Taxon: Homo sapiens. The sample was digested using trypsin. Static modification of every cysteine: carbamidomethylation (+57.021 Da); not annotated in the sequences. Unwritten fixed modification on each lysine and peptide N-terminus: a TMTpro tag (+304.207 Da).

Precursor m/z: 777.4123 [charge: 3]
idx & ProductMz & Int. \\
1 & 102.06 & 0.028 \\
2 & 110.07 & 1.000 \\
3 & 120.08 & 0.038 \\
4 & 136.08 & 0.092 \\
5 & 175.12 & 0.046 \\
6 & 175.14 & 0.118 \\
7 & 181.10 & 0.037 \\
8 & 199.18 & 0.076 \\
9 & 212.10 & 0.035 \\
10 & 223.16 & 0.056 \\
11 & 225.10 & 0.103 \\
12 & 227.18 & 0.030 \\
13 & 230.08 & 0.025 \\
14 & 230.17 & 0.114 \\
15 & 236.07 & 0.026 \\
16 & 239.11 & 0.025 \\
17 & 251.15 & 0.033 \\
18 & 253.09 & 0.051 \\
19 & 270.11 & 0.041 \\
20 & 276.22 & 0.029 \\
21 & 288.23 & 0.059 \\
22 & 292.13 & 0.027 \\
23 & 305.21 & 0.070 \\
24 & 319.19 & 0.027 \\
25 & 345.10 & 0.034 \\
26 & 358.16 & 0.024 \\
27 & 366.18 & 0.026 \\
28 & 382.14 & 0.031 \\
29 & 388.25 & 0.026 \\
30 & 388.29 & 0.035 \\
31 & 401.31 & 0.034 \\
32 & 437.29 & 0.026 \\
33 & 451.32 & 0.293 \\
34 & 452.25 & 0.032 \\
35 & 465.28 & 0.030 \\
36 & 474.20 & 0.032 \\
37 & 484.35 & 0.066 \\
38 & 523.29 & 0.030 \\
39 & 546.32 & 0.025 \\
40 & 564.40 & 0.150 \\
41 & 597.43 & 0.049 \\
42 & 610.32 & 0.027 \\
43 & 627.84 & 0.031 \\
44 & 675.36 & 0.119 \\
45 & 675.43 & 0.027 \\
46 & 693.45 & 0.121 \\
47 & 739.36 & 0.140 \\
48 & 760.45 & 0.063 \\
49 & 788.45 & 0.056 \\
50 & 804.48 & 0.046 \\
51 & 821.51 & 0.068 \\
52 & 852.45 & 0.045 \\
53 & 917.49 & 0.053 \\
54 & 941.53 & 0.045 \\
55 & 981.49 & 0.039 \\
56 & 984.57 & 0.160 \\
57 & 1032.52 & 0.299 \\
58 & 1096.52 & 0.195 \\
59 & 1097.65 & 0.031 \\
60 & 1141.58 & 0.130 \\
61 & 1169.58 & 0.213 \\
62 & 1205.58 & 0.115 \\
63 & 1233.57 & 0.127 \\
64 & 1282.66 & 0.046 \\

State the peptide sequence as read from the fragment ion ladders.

The precursor m/z of 777.4123 at charge 3+ translates to a neutral mass of 2329.215 Da.

Series: y; read from: C-terminus; start: water plus a proton (19.018):
y1 451.32: +432.30 = K(+304.21)
y2 564.40: +113.08 = L/I
y3 693.45: +129.05 = E
y4 821.51: +128.06 = Q
y5 984.57: +163.06 = Y
y6 1097.65: +113.08 = L/I
Intact peptide (MH+) less the final y ion: 1232.57 = a gap of unknown composition

The b-ion series, read from the N-terminus, with a start of 1.007 (one proton):
b1 452.25: +451.24 = M(+15.99) with the terminal +304.21
b2 523.29: +71.04 = A
b3 610.32: +87.03 = S
b4 739.36: +129.04 = E
b5 852.45: +113.09 = L/I
b6 981.49: +129.04 = E
b7 1096.52: +115.03 = D
b8 1233.57: +137.05 = H

Matched to M(+15.99)ASEIEDHIYQELK, 2329.212 Da calc. The masses do not tell L from I, so that choice is not read from the ladders.

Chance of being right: 99%
Interpreted peaks: 451.32 [y1], 564.40 [y2], 693.45 [y3], 821.51 [y4], 984.57 [y5], 1097.65 [y6], 452.25 [b1], 523.29 [b2], 610.32 [b3], 739.36 [b4], 852.45 [b5], 981.49 [b6], 1096.52 [b7], 1233.57 [b8], 675.43 [y3-H2O], 804.48 [y4-NH3], 546.32 [b3-CH4SO], 675.36 [b4-CH4SO], 788.45 [b5-CH4SO], 917.49 [b6-CH4SO], 1032.52 [b7-CH4SO], 1169.58 [b8-CH4SO], 1282.66 [b9-CH4SO], 1205.58 [a8], 223.16 [internal-HI-CO], 225.10 [internal-DH-CO], 251.15 [internal-HI], 253.09 [internal-DH], 292.13 [internal-YQ], 358.16 [internal-IED], 366.18 [internal-DHI], 382.14 [internal-EDH], 102.06 [imm(E)], 110.07 [imm(H)], 136.08 [imm(Y)], 305.21 [whole tag]